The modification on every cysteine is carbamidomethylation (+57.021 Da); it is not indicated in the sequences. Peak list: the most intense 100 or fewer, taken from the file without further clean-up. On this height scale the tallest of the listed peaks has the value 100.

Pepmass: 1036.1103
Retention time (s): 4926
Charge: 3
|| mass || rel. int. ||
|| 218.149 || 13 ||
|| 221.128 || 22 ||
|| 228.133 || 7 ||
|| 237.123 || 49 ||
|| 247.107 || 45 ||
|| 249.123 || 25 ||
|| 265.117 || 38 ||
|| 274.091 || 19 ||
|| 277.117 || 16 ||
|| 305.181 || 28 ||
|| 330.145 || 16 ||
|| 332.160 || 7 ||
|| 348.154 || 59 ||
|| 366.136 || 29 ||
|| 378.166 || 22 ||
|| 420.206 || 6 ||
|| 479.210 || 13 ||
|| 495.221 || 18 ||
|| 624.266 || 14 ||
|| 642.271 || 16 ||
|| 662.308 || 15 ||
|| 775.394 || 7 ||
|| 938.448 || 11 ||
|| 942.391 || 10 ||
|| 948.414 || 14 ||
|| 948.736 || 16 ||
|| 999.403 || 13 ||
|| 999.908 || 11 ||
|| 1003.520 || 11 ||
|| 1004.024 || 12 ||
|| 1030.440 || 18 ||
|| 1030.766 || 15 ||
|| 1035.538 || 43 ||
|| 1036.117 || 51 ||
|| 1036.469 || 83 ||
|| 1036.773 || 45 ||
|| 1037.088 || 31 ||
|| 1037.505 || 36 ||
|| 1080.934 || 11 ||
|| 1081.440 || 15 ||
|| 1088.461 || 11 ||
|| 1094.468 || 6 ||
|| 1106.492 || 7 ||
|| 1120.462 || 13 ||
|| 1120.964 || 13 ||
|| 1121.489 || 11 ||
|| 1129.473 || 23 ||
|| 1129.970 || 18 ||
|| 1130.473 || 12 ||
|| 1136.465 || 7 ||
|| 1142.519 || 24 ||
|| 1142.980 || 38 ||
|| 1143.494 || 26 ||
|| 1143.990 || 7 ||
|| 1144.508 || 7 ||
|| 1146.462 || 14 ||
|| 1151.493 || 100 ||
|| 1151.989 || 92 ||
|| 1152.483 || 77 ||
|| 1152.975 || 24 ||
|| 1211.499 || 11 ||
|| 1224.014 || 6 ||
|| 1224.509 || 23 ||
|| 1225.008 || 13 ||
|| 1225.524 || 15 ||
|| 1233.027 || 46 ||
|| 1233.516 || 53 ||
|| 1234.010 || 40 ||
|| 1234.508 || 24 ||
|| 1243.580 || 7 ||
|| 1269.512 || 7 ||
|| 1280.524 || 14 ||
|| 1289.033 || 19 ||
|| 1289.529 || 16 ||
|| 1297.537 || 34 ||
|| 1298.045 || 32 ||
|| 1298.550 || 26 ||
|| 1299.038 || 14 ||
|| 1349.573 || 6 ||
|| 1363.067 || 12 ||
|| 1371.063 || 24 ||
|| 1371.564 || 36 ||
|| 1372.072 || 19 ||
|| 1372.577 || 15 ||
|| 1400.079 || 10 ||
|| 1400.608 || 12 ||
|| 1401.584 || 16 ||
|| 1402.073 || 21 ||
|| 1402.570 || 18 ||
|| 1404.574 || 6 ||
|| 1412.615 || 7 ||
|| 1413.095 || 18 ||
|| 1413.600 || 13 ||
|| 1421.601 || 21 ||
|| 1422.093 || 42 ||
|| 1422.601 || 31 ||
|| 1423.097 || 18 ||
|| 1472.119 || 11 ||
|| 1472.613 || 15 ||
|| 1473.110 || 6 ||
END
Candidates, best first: no peptide assigned

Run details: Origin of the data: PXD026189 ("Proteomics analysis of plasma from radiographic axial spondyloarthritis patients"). Sample source (organism): Homo sapiens. Sample details: material: depleted plasma; treatment: adalimumab; clinical group: axial spondyloarthritis, responder. Proteins were digested with trypsin. Acquisition instrument: Q Exactive HF.